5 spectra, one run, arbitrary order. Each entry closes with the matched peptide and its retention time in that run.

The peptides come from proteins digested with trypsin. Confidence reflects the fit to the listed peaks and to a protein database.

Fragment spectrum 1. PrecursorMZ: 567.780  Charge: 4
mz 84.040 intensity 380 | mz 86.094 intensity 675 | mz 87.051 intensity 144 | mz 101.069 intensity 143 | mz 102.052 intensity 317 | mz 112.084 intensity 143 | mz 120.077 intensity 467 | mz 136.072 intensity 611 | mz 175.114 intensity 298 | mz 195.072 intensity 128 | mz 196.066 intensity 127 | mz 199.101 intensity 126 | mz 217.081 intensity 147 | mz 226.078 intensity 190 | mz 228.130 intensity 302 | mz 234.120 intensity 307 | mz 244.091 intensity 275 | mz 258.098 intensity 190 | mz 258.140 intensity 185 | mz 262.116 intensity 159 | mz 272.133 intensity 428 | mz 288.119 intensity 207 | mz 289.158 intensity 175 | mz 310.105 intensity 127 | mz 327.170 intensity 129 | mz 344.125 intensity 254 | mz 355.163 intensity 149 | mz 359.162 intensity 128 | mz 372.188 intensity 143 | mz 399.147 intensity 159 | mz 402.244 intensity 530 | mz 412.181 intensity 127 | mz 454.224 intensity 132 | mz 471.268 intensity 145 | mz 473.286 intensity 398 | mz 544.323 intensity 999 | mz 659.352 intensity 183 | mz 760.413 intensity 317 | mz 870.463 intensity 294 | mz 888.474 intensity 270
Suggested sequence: SGLNVENYENFIQTDAAINR
Confidence: very strong
Ions assigned:
mz 84.040 intensity 380 (?) | mz 86.094 intensity 675 (imm(L/I)) | mz 87.051 intensity 144 (?) | mz 101.069 intensity 143 (imm(Q)) | mz 102.052 intensity 317 (?) | mz 112.084 intensity 143 (?) | mz 120.077 intensity 467 (?) | mz 136.072 intensity 611 (?) | mz 175.114 intensity 298 (y1) | mz 195.072 intensity 128 (?) | mz 196.066 intensity 127 (?) | mz 199.101 intensity 126 (?) | mz 217.081 intensity 147 (internal TD) | mz 226.078 intensity 190 (?) | mz 228.130 intensity 302 (?) | mz 234.120 intensity 307 (?) | mz 244.091 intensity 275 (internal EN) | mz 258.098 intensity 190 (?) | mz 258.140 intensity 185 (b3) | mz 262.116 intensity 159 (internal NF) | mz 272.133 intensity 428 (y2-17) | mz 288.119 intensity 207 (internal TDA) | mz 289.158 intensity 175 (y2) | mz 310.105 intensity 127 (?) | mz 327.170 intensity 129 (?) | mz 344.125 intensity 254 (?) | mz 355.163 intensity 149 (b4-17) | mz 359.162 intensity 128 (internal TDAA) | mz 372.188 intensity 143 (b4) | mz 399.147 intensity 159 (?) | mz 402.244 intensity 530 (y3) | mz 412.181 intensity 127 (?) | mz 454.224 intensity 132 (b5-17) | mz 471.268 intensity 145 (b5) | mz 473.286 intensity 398 (y4) | mz 544.323 intensity 999 (y5) | mz 659.352 intensity 183 (y6) | mz 760.413 intensity 317 (y7) | mz 870.463 intensity 294 (y8-18) | mz 888.474 intensity 270 (y8)
RT (min): 53.8

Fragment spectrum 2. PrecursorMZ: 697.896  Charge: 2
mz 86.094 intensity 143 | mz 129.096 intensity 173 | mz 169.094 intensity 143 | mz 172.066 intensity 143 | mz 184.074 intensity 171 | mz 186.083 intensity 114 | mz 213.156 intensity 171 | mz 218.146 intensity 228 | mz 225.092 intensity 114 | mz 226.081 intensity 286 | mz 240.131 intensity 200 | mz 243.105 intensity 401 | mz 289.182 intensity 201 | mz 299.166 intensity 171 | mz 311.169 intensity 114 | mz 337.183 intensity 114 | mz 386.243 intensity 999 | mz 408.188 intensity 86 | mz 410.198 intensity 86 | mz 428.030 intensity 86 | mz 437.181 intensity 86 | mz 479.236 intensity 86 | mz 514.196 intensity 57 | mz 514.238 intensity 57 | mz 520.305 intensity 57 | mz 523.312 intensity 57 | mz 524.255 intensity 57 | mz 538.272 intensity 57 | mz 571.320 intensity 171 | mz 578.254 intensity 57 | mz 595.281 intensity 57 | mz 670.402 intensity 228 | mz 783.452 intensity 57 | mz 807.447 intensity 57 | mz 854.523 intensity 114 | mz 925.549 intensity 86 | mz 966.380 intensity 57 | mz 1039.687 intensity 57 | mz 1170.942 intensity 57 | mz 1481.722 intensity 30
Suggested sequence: NGALNAAIVGQPAAK
Confidence: very strong
Ions assigned:
mz 86.094 intensity 143 (imm(L/I)) | mz 129.096 intensity 173 (?) | mz 169.094 intensity 143 (internal PA) | mz 172.066 intensity 143 (b2) | mz 184.074 intensity 171 (?) | mz 186.083 intensity 114 (?) | mz 213.156 intensity 171 (internal IV) | mz 218.146 intensity 228 (y2) | mz 225.092 intensity 114 (b3-18) | mz 226.081 intensity 286 (b3-17) | mz 240.131 intensity 200 (internal PAA) | mz 243.105 intensity 401 (b3) | mz 289.182 intensity 201 (y3) | mz 299.166 intensity 171 (internal ALN) | mz 311.169 intensity 114 (?) | mz 337.183 intensity 114 (?) | mz 386.243 intensity 999 (y4) | mz 408.188 intensity 86 (?) | mz 410.198 intensity 86 (?) | mz 428.030 intensity 86 (?) | mz 437.181 intensity 86 (?) | mz 479.236 intensity 86 (?) | mz 514.196 intensity 57 (?) | mz 514.238 intensity 57 (?) | mz 520.305 intensity 57 (y11(2+)) | mz 523.312 intensity 57 (?) | mz 524.255 intensity 57 (b6-17) | mz 538.272 intensity 57 (?) | mz 571.320 intensity 171 (y6) | mz 578.254 intensity 57 (?) | mz 595.281 intensity 57 (b7-17) | mz 670.402 intensity 228 (y7) | mz 783.452 intensity 57 (y8) | mz 807.447 intensity 57 (b9-17) | mz 854.523 intensity 114 (y9) | mz 925.549 intensity 86 (y10) | mz 966.380 intensity 57 (?) | mz 1039.687 intensity 57 (?) | mz 1170.942 intensity 57 (?) | mz 1481.722 intensity 30 (?)
RT (min): 32.1

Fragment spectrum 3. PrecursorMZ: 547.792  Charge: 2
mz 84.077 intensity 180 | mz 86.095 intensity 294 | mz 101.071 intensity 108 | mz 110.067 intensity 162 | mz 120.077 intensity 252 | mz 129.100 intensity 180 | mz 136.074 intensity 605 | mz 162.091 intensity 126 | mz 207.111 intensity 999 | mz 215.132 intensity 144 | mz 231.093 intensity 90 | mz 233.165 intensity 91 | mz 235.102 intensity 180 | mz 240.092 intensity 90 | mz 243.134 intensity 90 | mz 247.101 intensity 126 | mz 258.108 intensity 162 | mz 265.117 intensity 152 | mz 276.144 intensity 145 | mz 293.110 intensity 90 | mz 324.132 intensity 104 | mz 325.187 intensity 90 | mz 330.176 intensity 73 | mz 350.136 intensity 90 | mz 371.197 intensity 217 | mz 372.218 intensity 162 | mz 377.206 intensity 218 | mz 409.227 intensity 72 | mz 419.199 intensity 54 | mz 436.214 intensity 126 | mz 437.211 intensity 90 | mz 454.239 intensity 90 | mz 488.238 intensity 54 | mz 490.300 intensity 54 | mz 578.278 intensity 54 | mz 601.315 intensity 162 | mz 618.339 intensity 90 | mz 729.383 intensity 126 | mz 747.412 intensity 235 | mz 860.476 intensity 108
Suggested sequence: SFIEQITEK
Confidence: very strong
Ions assigned:
mz 84.077 intensity 180 (?) | mz 86.095 intensity 294 (imm(L/I)) | mz 101.071 intensity 108 (imm(Q)) | mz 110.067 intensity 162 (?) | mz 120.077 intensity 252 (?) | mz 129.100 intensity 180 (y1-18) | mz 136.074 intensity 605 (?) | mz 162.091 intensity 126 (?) | mz 207.111 intensity 999 (a2) | mz 215.132 intensity 144 (?) | mz 231.093 intensity 90 (?) | mz 233.165 intensity 91 (?) | mz 235.102 intensity 180 (b2) | mz 240.092 intensity 90 (?) | mz 243.134 intensity 90 (?) | mz 247.101 intensity 126 (?) | mz 258.108 intensity 162 (?) | mz 265.117 intensity 152 (?) | mz 276.144 intensity 145 (?) | mz 293.110 intensity 90 (?) | mz 324.132 intensity 104 (?) | mz 325.187 intensity 90 (?) | mz 330.176 intensity 73 (b3-18) | mz 350.136 intensity 90 (?) | mz 371.197 intensity 217 (internal IEQ) | mz 372.218 intensity 162 (?) | mz 377.206 intensity 218 (y3) | mz 409.227 intensity 72 (?) | mz 419.199 intensity 54 (?) | mz 436.214 intensity 126 (?) | mz 437.211 intensity 90 (?) | mz 454.239 intensity 90 (?) | mz 488.238 intensity 54 (?) | mz 490.300 intensity 54 (y4) | mz 578.278 intensity 54 (?) | mz 601.315 intensity 162 (y5-17) | mz 618.339 intensity 90 (y5) | mz 729.383 intensity 126 (y6-18) | mz 747.412 intensity 235 (y6) | mz 860.476 intensity 108 (y7)
RT (min): 40.5

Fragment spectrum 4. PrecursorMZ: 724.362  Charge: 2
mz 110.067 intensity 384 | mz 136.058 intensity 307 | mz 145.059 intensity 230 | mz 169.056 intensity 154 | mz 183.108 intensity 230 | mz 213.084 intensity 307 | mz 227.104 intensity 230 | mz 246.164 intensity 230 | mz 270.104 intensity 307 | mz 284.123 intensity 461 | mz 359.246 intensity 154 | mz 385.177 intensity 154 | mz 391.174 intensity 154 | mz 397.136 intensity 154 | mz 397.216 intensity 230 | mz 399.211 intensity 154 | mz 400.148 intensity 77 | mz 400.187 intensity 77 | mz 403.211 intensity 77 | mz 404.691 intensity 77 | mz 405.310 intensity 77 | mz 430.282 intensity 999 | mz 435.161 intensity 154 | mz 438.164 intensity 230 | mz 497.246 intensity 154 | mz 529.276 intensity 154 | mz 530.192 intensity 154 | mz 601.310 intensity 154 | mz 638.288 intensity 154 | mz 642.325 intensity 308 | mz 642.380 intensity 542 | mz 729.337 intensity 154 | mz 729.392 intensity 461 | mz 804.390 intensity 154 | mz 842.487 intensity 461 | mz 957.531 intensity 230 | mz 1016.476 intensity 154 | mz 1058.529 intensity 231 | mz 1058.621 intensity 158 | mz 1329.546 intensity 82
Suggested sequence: GSASSTDLSPDAIAR
Confidence: very strong
Ions assigned:
mz 110.067 intensity 384 (?) | mz 136.058 intensity 307 (?) | mz 145.059 intensity 230 (b2) | mz 169.056 intensity 154 (?) | mz 183.108 intensity 230 (?) | mz 213.084 intensity 307 (?) | mz 227.104 intensity 230 (?) | mz 246.164 intensity 230 (y2) | mz 270.104 intensity 307 (?) | mz 284.123 intensity 461 (?) | mz 359.246 intensity 154 (y3) | mz 385.177 intensity 154 (?) | mz 391.174 intensity 154 (?) | mz 397.136 intensity 154 (?) | mz 397.216 intensity 230 (internal PDAI) | mz 399.211 intensity 154 (?) | mz 400.148 intensity 77 (?) | mz 400.187 intensity 77 (?) | mz 403.211 intensity 77 (?) | mz 404.691 intensity 77 (?) | mz 405.310 intensity 77 (?) | mz 430.282 intensity 999 (y4) | mz 435.161 intensity 154 (?) | mz 438.164 intensity 230 (?) | mz 497.246 intensity 154 (?) | mz 529.276 intensity 154 (?) | mz 530.192 intensity 154 (?) | mz 601.310 intensity 154 (?) | mz 638.288 intensity 154 (?) | mz 642.325 intensity 308 (?) | mz 642.380 intensity 542 (y6) | mz 729.337 intensity 154 (?) | mz 729.392 intensity 461 (y7) | mz 804.390 intensity 154 (?) | mz 842.487 intensity 461 (y8) | mz 957.531 intensity 230 (y9) | mz 1016.476 intensity 154 (?) | mz 1058.529 intensity 231 (y10) | mz 1058.621 intensity 158 (?) | mz 1329.546 intensity 82 (?)
RT (min): 31.3

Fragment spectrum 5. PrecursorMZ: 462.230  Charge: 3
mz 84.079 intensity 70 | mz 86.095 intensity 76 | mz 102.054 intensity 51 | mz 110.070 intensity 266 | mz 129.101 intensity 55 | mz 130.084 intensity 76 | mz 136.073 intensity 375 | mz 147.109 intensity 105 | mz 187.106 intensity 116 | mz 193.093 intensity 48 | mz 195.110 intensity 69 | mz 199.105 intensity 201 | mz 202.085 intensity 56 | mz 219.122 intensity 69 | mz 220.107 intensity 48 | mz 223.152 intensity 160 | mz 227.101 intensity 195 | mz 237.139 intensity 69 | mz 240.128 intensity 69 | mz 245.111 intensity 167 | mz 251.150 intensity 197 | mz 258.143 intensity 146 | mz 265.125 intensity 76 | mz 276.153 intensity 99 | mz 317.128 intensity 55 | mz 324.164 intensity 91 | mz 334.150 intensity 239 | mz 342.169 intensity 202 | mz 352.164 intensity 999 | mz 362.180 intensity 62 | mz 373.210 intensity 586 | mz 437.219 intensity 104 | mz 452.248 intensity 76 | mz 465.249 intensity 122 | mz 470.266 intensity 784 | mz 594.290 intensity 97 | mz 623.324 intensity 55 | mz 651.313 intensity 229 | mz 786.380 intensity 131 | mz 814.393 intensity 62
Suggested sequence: DVHIEGYTPPEK
Confidence: very strong
Ions assigned:
mz 84.079 intensity 70 (imm(K-17)) | mz 86.095 intensity 76 (imm(L/I)) | mz 102.054 intensity 51 (imm(E)) | mz 110.070 intensity 266 (imm(H)) | mz 129.101 intensity 55 (y1-18) | mz 130.084 intensity 76 (y1-17) | mz 136.073 intensity 375 (?) | mz 147.109 intensity 105 (y1) | mz 187.106 intensity 116 (y3(2+)) | mz 193.093 intensity 48 (?) | mz 195.110 intensity 69 (internal PP) | mz 199.105 intensity 201 (internal TP) | mz 202.085 intensity 56 (?) | mz 219.122 intensity 69 (?) | mz 220.107 intensity 48 (?) | mz 223.152 intensity 160 (internal HI-28) | mz 227.101 intensity 195 (internal PE) | mz 237.139 intensity 69 (internal VH) | mz 240.128 intensity 69 (?) | mz 245.111 intensity 167 (?) | mz 251.150 intensity 197 (internal HI) | mz 258.143 intensity 146 (y2-18) | mz 265.125 intensity 76 (?) | mz 276.153 intensity 99 (y2) | mz 317.128 intensity 55 (?) | mz 324.164 intensity 91 (a3) | mz 334.150 intensity 239 (b3-18) | mz 342.169 intensity 202 (?) | mz 352.164 intensity 999 (b3) | mz 362.180 intensity 62 (?) | mz 373.210 intensity 586 (y3) | mz 437.219 intensity 104 (internal HIEG) | mz 452.248 intensity 76 (y4-18) | mz 465.249 intensity 122 (b4) | mz 470.266 intensity 784 (y4) | mz 594.290 intensity 97 (b5) | mz 623.324 intensity 55 (a6) | mz 651.313 intensity 229 (b6) | mz 786.380 intensity 131 (a7) | mz 814.393 intensity 62 (b7)
RT (min): 30.7